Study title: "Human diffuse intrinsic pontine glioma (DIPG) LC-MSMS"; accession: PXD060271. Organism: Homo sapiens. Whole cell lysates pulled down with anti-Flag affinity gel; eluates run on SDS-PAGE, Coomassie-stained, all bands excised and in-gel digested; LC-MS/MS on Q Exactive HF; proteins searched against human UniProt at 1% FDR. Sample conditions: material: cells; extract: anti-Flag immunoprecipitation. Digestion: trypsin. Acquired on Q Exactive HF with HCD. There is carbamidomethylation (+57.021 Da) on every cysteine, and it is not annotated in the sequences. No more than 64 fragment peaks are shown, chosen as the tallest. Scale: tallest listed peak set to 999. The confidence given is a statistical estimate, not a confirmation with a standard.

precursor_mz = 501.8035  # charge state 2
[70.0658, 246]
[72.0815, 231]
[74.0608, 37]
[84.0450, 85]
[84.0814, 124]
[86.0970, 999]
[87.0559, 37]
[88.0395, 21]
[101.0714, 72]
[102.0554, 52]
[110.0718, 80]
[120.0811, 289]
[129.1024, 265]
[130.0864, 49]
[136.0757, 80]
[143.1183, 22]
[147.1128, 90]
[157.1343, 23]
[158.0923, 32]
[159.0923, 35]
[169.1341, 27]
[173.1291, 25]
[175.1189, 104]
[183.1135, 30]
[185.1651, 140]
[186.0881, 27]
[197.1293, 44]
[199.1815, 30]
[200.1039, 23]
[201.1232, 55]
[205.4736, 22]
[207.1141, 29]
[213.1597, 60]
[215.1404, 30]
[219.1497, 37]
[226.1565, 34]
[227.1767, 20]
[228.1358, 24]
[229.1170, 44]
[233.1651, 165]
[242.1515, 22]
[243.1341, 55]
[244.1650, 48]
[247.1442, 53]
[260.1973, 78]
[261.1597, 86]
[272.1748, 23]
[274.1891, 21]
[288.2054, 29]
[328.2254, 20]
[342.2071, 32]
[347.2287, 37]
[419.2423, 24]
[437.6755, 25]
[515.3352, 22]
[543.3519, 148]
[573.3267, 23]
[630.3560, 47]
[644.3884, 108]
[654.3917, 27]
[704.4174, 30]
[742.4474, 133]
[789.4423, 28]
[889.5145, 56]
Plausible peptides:
* IFAQPVSLK 99%
Formula: C48H79N11O12
Calculated monoisotopic mass: 1001.5910 Da
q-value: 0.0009
From protein: Bromodomain-containing protein 1 (BRD1, O95696)
Residues: 586-594
Residues whose order the peaks leave open: A3-Q4, P5-V6
Fragment matches:
[70.0658, 246] (imm(P))
[72.0815, 231] (imm(V))
[74.0608, 37] (?)
[84.0450, 85] (imm(Q-NH3))
[84.0814, 124] (imm(K-NH3))
[86.0970, 999] (imm(L/I))
[87.0559, 37] (?)
[88.0395, 21] (?)
[101.0714, 72] (imm(Q))
[102.0554, 52] (?)
[110.0718, 80] (?)
[120.0811, 289] (imm(F))
[129.1024, 265] (y1-H2O+)
[130.0864, 49] (y1-NH3+)
[136.0757, 80] (?)
[143.1183, 22] (?)
[147.1128, 90] (y1+)
[157.1343, 23] (?)
[158.0923, 32] (?)
[159.0923, 35] (?)
[169.1341, 27] (PV-CO internal)
[173.1291, 25] (SL-CO internal)
[175.1189, 104] (?)
[183.1135, 30] (SL-H2O internal)
[185.1651, 140] (?)
[186.0881, 27] (?)
[197.1293, 44] (PV internal)
[199.1815, 30] (?)
[200.1039, 23] (AQ internal)
[201.1232, 55] (SL internal)
[205.4736, 22] (?)
[207.1141, 29] (?)
[213.1597, 60] (?)
[215.1404, 30] (y4-NH3++)
[219.1497, 37] (?)
[226.1565, 34] (?)
[227.1767, 20] (?)
[228.1358, 24] (?)
[229.1170, 44] (?)
[233.1651, 165] (a2+)
[242.1515, 22] (?)
[243.1341, 55] (?)
[244.1650, 48] (?)
[247.1442, 53] (?)
[260.1973, 78] (y2+)
[261.1597, 86] (b2+)
[272.1748, 23] (?)
[274.1891, 21] (?)
[288.2054, 29] (?)
[328.2254, 20] (?)
[342.2071, 32] (?)
[347.2287, 37] (y3+)
[419.2423, 24] (?)
[437.6755, 25] (?)
[515.3352, 22] (?)
[543.3519, 148] (y5+)
[573.3267, 23] (?)
[630.3560, 47] (?)
[644.3884, 108] (?)
[654.3917, 27] (?)
[704.4174, 30] (?)
[742.4474, 133] (y7+)
[789.4423, 28] (?)
[889.5145, 56] (y8+)